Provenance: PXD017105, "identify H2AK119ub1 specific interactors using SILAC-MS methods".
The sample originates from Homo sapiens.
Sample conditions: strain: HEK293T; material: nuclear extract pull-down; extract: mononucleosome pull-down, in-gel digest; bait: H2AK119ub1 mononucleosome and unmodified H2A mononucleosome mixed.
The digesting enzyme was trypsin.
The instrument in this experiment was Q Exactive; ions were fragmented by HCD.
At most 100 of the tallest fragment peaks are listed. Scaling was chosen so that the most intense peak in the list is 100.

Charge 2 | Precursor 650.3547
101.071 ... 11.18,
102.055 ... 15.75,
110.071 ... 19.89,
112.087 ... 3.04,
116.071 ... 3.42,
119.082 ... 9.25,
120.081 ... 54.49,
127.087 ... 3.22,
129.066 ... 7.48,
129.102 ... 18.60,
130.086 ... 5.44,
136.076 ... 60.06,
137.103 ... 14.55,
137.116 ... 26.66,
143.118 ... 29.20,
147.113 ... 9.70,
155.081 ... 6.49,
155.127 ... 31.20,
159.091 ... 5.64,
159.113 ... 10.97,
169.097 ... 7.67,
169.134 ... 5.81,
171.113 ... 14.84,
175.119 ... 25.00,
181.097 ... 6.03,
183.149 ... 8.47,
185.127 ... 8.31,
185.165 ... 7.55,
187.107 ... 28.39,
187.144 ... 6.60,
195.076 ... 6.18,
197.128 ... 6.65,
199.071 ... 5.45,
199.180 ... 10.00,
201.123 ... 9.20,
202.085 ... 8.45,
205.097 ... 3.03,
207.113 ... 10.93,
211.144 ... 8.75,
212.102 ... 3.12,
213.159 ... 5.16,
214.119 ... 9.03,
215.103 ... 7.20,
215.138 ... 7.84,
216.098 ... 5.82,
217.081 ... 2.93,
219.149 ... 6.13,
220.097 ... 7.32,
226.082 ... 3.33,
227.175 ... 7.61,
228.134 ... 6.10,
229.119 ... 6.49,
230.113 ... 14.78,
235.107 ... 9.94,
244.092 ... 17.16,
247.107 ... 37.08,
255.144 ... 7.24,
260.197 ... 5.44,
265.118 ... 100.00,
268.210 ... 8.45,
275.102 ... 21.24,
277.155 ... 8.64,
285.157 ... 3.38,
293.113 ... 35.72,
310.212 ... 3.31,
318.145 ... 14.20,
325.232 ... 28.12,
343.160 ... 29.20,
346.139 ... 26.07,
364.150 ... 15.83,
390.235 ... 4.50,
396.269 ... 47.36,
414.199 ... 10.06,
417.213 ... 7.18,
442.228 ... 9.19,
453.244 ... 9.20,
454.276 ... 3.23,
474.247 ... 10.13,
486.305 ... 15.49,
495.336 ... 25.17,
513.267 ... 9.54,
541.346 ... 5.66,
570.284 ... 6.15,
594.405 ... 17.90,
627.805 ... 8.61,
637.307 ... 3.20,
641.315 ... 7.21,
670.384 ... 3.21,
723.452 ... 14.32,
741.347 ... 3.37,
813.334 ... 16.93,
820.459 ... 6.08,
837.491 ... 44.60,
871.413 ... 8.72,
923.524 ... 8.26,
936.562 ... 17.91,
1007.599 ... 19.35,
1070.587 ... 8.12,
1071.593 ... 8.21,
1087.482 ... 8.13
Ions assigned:
m/z 102.055: a1
m/z 136.076: immonium Y
m/z 137.116: y1-H2O
m/z 155.127: y1
m/z 228.134: VAG internal
m/z 265.118: a2
m/z 268.210: y2
m/z 275.102: b2-H2O
m/z 285.157: AVN internal
m/z 293.113: b2
m/z 325.232: y3
m/z 343.160: VNE internal
m/z 346.139: b3-H2O
m/z 364.150: b3
m/z 396.269: y4
m/z 414.199: AVNE internal
m/z 442.228: VNEV internal
m/z 495.336: y5
m/z 594.405: y6
m/z 723.452: y7
m/z 820.459: y8-NH3
m/z 837.491: y8
m/z 936.562: y9
m/z 1007.599: y10
Sequence: EYAVNEVVAGIK[Label:13C(6)15N(2)], 99%
Modifications: a heavy SILAC label on K12 | Molecular formula: C52[13C]6H94N12[15N]2O19 | Monoisotopic mass: 1298.6962 Da | Mass error: -1.0 ppm | Explained intensity: 45% | Cleavages seen: 10 of 11 | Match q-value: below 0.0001 | Observed mass: 1298.695 Da